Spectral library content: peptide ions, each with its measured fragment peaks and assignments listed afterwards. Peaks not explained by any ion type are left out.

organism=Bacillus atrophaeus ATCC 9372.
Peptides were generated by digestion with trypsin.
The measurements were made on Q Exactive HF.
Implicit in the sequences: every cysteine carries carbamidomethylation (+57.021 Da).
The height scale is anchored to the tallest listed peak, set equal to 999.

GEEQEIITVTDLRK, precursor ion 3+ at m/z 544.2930
mz 129.102, relInt 267, label y1-H2O
mz 147.113, relInt 158, label y1
mz 159.076, relInt 886, label a2
mz 187.071, relInt 651, label b2
mz 187.144, relInt 285, label int(IT-CO)
mz 215.139, relInt 199, label int(IT)
mz 240.097, relInt 438, label int(EQ-H2O)
mz 243.134, relInt 143, label int(EI)
mz 258.108, relInt 231, label int(EQ)
mz 369.139, relInt 365, label int(EEQ-H2O)
mz 387.151, relInt 139, label int(EEQ)
mz 416.297, relInt 495, label y3
mz 416.748, relInt 206, label y7^2+
mz 473.290, relInt 160, label y8^2+
mz 531.326, relInt 176, label y4
mz 594.350, relInt 126, label y10^2+
mz 632.370, relInt 604, label y5
mz 731.439, relInt 417, label y6
mz 832.487, relInt 999, label y7
mz 945.569, relInt 545, label y8
mz 1058.655, relInt 165, label y9
mz 1187.704, relInt 142, label y10
How sure: 0.99

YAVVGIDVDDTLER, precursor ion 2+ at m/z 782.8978
mz 136.076, relInt 210, label imm(Y)
mz 171.149, relInt 124, label int(VV-CO)
mz 175.119, relInt 130, label y1
mz 199.144, relInt 40, label int(VV)
mz 207.113, relInt 218, label a2
mz 235.107, relInt 774, label b2
mz 256.164, relInt 41, label int(VVG)
mz 270.180, relInt 46, label int(AVV)
mz 327.201, relInt 34, label int(AVVG)
mz 334.175, relInt 472, label b3
mz 490.266, relInt 39, label b5
mz 518.297, relInt 130, label y4
mz 633.321, relInt 140, label y5
mz 730.344, relInt 32, label y6-H2O
mz 748.344, relInt 128, label y6
mz 847.415, relInt 227, label y7
mz 945.419, relInt 39, label y8-NH3
mz 962.440, relInt 554, label y8
mz 1075.527, relInt 186, label y9
mz 1132.547, relInt 999, label y10
mz 1231.613, relInt 420, label y11
mz 1330.685, relInt 59, label y12
How sure: 0.99

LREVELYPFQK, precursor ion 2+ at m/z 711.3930
mz 101.071, relInt 113, label imm(Q)
mz 120.081, relInt 804, label imm(F)
mz 129.102, relInt 342, label y1-H2O
mz 130.086, relInt 117, label y1-NH3
mz 136.075, relInt 249, label imm(Y)
mz 147.112, relInt 218, label y1
mz 245.128, relInt 125, label int(PF)
mz 257.161, relInt 152, label y2-H2O
mz 258.143, relInt 262, label y2-NH3
mz 275.170, relInt 186, label y2
mz 373.185, relInt 196, label int(PFQ)
mz 502.270, relInt 74, label y4-NH3
mz 519.291, relInt 480, label y4
mz 627.347, relInt 96, label b5
mz 682.358, relInt 66, label y5
mz 702.879, relInt 109, label parent-NH3^2+
mz 703.378, relInt 115, label parent-NH3^2+ M+1
mz 740.425, relInt 306, label b6
mz 875.497, relInt 253, label a7
mz 903.491, relInt 999, label b7
mz 1119.619, relInt 154, label a9
mz 1147.615, relInt 343, label b9
mz 1275.659, relInt 159, label b10
How sure: 0.99

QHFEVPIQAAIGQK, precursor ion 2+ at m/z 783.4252
mz 110.071, relInt 136, label imm(H)
mz 129.102, relInt 177, label y1-H2O
mz 130.085, relInt 93, label y1-NH3
mz 147.112, relInt 95, label y1
mz 248.113, relInt 338, label b2-H2O
mz 249.097, relInt 634, label b2-NH3
mz 258.142, relInt 78, label y2-NH3
mz 266.124, relInt 207, label b2
mz 332.191, relInt 212, label y3
mz 339.200, relInt 90, label int(PIQ)
mz 396.167, relInt 231, label b3-NH3
mz 410.240, relInt 74, label int(PIQA)
mz 413.191, relInt 159, label b3
mz 445.274, relInt 194, label y4
mz 481.273, relInt 137, label int(PIQAA)
mz 516.312, relInt 110, label y5
mz 524.223, relInt 156, label b4-H2O
mz 525.208, relInt 565, label b4-NH3
mz 525.767, relInt 73, label b9^2+
mz 587.354, relInt 118, label y6
mz 594.358, relInt 100, label int(PIQAAI)
mz 623.290, relInt 154, label b5-H2O
mz 624.278, relInt 219, label b5-NH3
mz 641.306, relInt 86, label b5
mz 715.404, relInt 118, label y7
mz 719.396, relInt 69, label y13^2+
mz 774.414, relInt 314, label parent-H2O^2+
mz 925.544, relInt 999, label y9
mz 1024.603, relInt 216, label y10
mz 1153.642, relInt 135, label y11
mz 1300.721, relInt 307, label y12
How sure: 0.99